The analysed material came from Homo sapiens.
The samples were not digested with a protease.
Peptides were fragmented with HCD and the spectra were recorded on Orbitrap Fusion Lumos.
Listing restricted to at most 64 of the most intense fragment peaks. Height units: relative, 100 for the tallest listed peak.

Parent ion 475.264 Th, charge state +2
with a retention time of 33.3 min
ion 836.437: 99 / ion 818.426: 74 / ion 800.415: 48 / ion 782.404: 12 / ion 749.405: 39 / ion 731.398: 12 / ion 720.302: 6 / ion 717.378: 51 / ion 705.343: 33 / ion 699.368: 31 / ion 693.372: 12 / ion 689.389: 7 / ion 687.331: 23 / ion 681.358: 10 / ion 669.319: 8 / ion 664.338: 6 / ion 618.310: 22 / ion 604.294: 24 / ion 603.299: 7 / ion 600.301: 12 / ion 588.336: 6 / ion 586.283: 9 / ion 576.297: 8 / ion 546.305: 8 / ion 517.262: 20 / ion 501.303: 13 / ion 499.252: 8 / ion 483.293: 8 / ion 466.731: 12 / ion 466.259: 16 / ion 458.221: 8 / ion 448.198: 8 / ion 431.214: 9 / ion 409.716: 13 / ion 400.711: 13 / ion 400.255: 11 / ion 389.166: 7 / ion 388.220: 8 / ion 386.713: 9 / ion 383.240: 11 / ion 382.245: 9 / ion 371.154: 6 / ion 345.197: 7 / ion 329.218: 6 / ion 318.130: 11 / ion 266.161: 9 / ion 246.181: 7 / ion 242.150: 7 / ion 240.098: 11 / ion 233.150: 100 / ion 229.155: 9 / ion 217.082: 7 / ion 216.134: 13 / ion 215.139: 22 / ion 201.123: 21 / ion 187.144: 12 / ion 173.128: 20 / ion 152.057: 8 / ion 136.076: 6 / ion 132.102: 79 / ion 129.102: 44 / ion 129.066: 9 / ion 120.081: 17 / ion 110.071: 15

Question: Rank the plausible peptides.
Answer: ISKATSETL
Chance of being right: 0.99

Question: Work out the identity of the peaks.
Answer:
132.10,y1
173.13,a2
201.12,b2
215.14,y2-H2O
216.13,SK internal
217.08,SE internal
233.15,y2
242.15,b5-H2O 2+
318.13,TSE internal
329.22,b3
382.25,b4-H2O
388.22,SKAT internal
389.17,ATSE internal
400.26,b4
400.71,b8-H2O 2+
409.72,b8 2+
431.21,y4-H2O
466.26,parent-H2O 2+
483.29,b5-H2O
501.30,b5
588.34,b6
603.30,y6-H2O
699.37,b7-H2O
717.38,b7
731.40,y7-H2O
749.41,y7
800.42,b8-H2O
818.43,b8
836.44,y8

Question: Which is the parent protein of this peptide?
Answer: Tensin-1 (TNS1, Q9HBL0), residues 1722 to 1730.

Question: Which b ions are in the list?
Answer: b2, b3, b4, b5, b6, b7 and b8.

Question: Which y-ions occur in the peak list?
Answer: y1, y2, y7 and y8.